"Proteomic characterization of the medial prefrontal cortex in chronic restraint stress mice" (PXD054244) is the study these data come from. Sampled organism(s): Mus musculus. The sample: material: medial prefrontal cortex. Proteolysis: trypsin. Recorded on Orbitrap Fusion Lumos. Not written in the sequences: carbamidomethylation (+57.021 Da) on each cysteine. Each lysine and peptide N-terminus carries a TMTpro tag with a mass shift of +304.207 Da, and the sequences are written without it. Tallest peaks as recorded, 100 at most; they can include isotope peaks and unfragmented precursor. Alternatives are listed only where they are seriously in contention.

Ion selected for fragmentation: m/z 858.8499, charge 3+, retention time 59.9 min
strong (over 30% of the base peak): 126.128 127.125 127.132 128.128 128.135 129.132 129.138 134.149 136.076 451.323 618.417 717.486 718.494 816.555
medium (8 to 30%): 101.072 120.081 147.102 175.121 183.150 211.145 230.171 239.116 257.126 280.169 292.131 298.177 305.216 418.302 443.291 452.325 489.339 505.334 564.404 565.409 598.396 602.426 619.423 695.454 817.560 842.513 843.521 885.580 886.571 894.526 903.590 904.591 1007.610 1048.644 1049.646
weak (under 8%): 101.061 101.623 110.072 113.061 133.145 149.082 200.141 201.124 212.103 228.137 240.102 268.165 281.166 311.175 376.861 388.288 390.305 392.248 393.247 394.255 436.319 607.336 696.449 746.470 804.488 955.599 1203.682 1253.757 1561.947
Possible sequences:
- SLLVVSYQQPLSIFMLK: secure
Modified residues: only the fixed ones; Monoisotopic mass: 2573.5152 Da; Mass error: +4.9 ppm; Share of listed intensity explained: 82%; Backbone bonds with an ion: 11 of 16; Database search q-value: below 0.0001; Protein: Transmembrane protein 121B (Tmem121b, Q99MX7); Location: 481-497; Organism: Mus musculus; Measured neutral mass: 2573.528 Da
Labelled peaks: reporter 127.125, reporter 126.128, reporter 129.138, reporter 129.132, reporter 134.149, reporter 128.135, reporter 128.128, reporter 127.132, b3+ 618.417, y1+ 451.323, b4+ 717.486, Y immonium 136.076, b5+ 816.555, b4+ isotope 718.494, y2+ 564.404, y4+ 842.513, int. PLS-H2O 280.169, y4+ isotope 843.521, F immonium 120.081, b6+ 903.590, b3+ isotope 619.423, b6-H2O+ 885.580, y1+ isotope 452.325, y3+ 695.454, b2+ 505.334, int. PL-CO 183.150, b5+ isotope 817.560, int. PL 211.145, cleaved tag 305.216, Q immonium 101.072, int. PLS 298.177, int. QQ 257.126, b6+ isotope 904.591, y2+ isotope 565.409, int. YQ 292.131, b7-H2O+ 1048.644, b7-H2O+ isotope 1049.646, y5+ 955.599, reporter 133.145, int. LS 201.124, b1+ 392.248